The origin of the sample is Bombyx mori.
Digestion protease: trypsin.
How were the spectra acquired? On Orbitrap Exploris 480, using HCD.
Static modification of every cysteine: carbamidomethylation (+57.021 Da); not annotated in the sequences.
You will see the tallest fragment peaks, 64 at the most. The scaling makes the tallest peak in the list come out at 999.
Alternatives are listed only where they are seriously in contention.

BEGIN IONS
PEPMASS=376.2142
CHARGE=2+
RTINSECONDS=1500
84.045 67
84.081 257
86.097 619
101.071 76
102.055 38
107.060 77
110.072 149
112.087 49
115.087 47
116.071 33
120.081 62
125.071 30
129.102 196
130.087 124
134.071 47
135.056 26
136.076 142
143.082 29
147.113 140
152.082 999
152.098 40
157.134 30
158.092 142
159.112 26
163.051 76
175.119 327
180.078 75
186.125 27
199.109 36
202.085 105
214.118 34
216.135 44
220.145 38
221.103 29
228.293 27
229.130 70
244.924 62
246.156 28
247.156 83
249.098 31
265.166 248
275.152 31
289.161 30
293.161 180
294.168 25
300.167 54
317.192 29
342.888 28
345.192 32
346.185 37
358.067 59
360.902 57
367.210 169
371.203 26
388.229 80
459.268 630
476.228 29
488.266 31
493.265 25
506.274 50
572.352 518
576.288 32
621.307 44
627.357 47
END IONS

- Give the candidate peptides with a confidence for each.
  (ac)-HLAAAAR
Confidence in the match: 85%
Lower-ranked matches: none found

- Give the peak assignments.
  86.097 is immonium L/I, 110.072 is immonium H, 112.087 is immonium R-NH3, 115.087 is internal AA-CO, 143.082 is internal AA, 152.082 is a1, 158.092 is y1-NH3, 175.119 is y1, 180.078 is b1, 214.118 is internal AAA, 229.130 is y2-NH3, 246.156 is y2, 265.166 is a2, 275.152 is b2-H2O, 289.161 is b6(2+), 293.161 is b2, 300.167 is y3-NH3, 317.192 is y3, 346.185 is b3-H2O, 367.210 is prec-H2O(2+), 371.203 is y4-NH3, 388.229 is y4, 459.268 is y5, 488.266 is b5-H2O, 506.274 is b5, 572.352 is y6

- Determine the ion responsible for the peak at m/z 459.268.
  The peak at m/z 459.268 is the ion y5, which here means the last 5 residues (AAAAR), charge 1+.

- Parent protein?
  Heat shock protein 22.6 (Hsp22.6, B9VTS8), residues 52 to 58 (other genes whose proteins hold it: 2).

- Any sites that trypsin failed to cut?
  No, none.

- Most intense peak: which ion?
  Identity of m/z 152.082: a1 - the first residue (H), charge 1+, minus CO.